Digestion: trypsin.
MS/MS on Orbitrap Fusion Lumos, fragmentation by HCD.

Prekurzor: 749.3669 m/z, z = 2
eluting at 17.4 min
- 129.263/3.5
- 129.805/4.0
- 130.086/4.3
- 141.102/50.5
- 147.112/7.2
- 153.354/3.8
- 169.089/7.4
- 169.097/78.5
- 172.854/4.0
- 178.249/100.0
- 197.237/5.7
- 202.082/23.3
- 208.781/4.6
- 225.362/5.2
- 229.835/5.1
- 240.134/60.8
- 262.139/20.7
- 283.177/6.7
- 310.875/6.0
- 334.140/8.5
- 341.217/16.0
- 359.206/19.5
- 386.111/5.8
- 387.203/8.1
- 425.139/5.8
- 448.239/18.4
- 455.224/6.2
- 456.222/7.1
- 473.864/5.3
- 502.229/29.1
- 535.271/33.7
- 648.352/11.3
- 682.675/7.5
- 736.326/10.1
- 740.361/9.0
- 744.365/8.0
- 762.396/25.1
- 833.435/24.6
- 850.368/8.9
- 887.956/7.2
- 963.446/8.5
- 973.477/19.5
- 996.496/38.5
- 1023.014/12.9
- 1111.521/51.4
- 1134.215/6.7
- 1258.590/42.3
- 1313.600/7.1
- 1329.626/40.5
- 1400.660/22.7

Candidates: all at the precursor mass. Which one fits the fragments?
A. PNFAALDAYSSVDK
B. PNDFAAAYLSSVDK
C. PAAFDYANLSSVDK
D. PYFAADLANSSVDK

PAAFDYANLSSVDK, listed as C. b and y ions matched to peaks: 6 for A, 8 for B, 19 for C and 7 for D.

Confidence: 0.99
Annotated peaks: 169.097: b2 | 240.134: b3 | 1111.521: y10 | 141.102: a2 | 1258.590: y11 | 1329.626: y12 | 996.496: y9 | 535.271: y5 | 502.229: b5 | 762.396: y7 | 833.435: y8 | 1400.660: y13 | 262.139: y2 | 359.206: a4 | 448.239: y4 | 648.352: y6 | 736.326: b7 | 740.361: precursor-H2O++ | 850.368: b8 | 963.446: b9 | 334.140: AFD internal | 387.203: b4 | 147.112: y1 | 130.086: y1-NH3